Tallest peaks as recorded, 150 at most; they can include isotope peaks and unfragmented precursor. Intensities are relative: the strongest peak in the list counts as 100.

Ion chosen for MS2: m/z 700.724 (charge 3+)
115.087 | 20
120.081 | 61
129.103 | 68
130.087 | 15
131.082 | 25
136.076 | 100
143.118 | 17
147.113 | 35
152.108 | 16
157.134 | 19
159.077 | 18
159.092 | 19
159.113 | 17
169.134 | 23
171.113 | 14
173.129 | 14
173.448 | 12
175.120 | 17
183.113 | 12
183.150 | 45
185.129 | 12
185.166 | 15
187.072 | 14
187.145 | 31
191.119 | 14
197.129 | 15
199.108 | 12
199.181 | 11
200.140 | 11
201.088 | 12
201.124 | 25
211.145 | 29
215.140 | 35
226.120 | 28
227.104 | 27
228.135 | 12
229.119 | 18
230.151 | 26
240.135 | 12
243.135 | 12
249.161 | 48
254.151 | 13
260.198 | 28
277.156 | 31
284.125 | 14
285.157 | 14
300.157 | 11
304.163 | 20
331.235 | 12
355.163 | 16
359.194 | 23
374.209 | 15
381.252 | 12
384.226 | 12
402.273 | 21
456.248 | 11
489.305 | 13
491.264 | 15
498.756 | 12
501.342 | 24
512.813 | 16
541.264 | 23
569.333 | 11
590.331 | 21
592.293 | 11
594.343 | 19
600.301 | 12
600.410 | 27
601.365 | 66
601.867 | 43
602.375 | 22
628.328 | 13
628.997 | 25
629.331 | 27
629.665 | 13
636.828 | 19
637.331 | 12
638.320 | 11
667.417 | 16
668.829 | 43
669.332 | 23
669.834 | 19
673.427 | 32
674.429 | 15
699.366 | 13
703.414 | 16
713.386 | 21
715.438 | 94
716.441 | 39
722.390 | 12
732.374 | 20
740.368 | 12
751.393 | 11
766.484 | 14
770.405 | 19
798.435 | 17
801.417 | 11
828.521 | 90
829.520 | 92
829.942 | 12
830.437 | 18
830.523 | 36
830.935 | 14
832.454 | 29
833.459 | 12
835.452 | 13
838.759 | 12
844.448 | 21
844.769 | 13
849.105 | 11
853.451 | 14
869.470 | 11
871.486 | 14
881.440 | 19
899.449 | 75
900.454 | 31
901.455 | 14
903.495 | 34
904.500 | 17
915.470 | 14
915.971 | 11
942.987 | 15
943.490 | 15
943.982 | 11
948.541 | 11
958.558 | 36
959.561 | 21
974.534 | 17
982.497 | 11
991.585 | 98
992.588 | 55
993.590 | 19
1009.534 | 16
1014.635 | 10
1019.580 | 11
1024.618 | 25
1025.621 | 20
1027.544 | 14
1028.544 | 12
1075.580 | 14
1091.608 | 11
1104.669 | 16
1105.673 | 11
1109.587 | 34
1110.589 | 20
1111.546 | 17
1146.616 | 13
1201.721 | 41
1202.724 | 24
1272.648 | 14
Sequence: TKEPGSLGEPLYLDVVAALK (0.99)
Modified residues: none
Calculated monoisotopic mass: 2099.1514 Da
Bonds covered: 17 of 19
Observed mass: 2099.150 Da
Annotated peaks:
y1-H2O	129.10
y1-NH3	130.09
Y immonium	136.08
y1	147.11
b2	230.15
y2	260.20
int(EPG)	284.13
int(LGE)	300.16
y3	331.24
b3	359.19
int(PLY)	374.21
y4	402.27
b4	456.25
b10^2	498.76
y5	501.34
int(PGSLGE)	541.26
b6	600.30
y6	600.41
y11^2	601.37
y11^2 isotope	601.87
b12^2	636.83
b12^2 isotope	637.33
b7	713.39
y7	715.44
y7 isotope	716.44
b8	770.41
y8	828.52
y8 isotope	829.52
y8 2nd isotope	830.52
y17^2	871.49
b9-H2O	881.44
b9	899.45
b9 isotope	900.45
b9 2nd isotope	901.46
y9	991.59
y9 isotope	992.59
y9 2nd isotope	993.59
y10	1104.67
y10 isotope	1105.67
b11	1109.59
b11 isotope	1110.59
y11	1201.72
y11 isotope	1202.72
b12	1272.65

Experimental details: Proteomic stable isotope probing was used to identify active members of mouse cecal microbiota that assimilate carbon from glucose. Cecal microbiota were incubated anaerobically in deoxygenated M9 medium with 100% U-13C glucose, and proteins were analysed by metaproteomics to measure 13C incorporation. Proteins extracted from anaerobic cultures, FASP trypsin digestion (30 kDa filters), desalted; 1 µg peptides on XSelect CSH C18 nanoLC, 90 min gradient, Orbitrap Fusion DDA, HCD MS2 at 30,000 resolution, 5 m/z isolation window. Proteins were subjected to digestion with trypsin. Fragmentation: HCD; instrument: Orbitrap Fusion Lumos.